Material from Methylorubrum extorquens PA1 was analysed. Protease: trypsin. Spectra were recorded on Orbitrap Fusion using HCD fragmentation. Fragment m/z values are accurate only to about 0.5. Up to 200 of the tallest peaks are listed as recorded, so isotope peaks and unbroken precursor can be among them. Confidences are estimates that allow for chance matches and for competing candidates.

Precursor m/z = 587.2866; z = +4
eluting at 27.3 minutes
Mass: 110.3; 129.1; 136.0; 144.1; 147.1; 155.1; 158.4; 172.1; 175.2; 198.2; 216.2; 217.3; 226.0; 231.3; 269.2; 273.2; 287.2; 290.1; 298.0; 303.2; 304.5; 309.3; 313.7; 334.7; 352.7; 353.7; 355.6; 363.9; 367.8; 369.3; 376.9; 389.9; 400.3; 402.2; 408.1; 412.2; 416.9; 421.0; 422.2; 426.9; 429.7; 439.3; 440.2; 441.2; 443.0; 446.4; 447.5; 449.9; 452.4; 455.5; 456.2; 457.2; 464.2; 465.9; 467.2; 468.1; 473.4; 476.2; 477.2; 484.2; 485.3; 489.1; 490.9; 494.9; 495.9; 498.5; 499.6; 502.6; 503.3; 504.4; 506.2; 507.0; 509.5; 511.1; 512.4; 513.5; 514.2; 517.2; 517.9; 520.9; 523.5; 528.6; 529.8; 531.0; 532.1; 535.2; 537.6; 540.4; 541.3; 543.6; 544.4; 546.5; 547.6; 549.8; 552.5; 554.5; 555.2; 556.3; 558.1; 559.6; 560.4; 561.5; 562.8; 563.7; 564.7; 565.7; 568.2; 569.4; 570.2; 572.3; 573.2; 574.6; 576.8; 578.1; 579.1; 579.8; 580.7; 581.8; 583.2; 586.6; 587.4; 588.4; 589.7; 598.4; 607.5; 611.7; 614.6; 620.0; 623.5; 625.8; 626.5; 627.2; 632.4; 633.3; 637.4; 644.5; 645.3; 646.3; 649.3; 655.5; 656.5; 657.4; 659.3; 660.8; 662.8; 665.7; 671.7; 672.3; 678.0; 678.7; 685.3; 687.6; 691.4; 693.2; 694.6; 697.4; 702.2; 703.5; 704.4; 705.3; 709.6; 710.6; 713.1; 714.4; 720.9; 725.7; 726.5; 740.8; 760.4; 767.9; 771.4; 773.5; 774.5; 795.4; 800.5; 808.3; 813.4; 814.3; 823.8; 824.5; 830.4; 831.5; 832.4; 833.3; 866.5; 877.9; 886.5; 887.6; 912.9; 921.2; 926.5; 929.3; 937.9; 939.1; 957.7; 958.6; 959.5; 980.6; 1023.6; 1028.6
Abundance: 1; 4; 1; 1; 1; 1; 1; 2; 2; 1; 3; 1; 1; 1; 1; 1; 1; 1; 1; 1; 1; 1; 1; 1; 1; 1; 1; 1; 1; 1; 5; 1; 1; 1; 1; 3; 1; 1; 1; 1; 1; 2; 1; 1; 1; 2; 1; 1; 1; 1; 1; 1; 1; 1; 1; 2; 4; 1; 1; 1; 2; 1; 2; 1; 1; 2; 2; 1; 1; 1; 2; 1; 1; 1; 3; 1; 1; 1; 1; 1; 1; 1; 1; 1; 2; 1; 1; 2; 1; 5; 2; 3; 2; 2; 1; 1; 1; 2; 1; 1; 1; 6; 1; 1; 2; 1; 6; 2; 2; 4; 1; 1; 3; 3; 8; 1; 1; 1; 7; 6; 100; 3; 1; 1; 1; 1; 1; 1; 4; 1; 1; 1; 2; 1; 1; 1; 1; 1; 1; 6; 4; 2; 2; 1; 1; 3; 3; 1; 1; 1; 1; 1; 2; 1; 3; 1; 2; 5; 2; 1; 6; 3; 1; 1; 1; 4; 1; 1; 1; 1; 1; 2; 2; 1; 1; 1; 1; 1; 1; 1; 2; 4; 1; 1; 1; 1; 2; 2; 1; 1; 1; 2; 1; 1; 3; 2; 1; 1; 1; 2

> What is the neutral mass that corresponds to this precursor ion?
Neutral mass: 2345.117 Da; formula: (m/z − 1.00728) × 4.

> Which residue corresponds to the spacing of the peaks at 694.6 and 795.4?
A residue mass of 101.0, that of threonine (T), matches the observed gap of 100.8.

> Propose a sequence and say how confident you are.
(carb)-QYHDDQVTAHKNATDLYKR
Reliability: high

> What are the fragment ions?
136.0 (immonium Y) | 172.1 (b1) | 175.2 (y1) | 303.2 (y2) | 473.4 (y12+++) | 583.2 (parent-H2O++++) | 623.5 (y10++) | 671.7 (y17+++) | 694.6 (y5) | 702.2 (b5) | 709.6 (y12++) | 795.4 (y6) | 830.4 (b6) | 866.5 (y7) | 980.6 (y8)

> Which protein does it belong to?
DUF305 domain-containing protein (BK022_13360, A0A1S1P4R1), residues 128 to 146.

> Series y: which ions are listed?
y1, y2, y5, y6, y7, y8, y10, y12 and y17.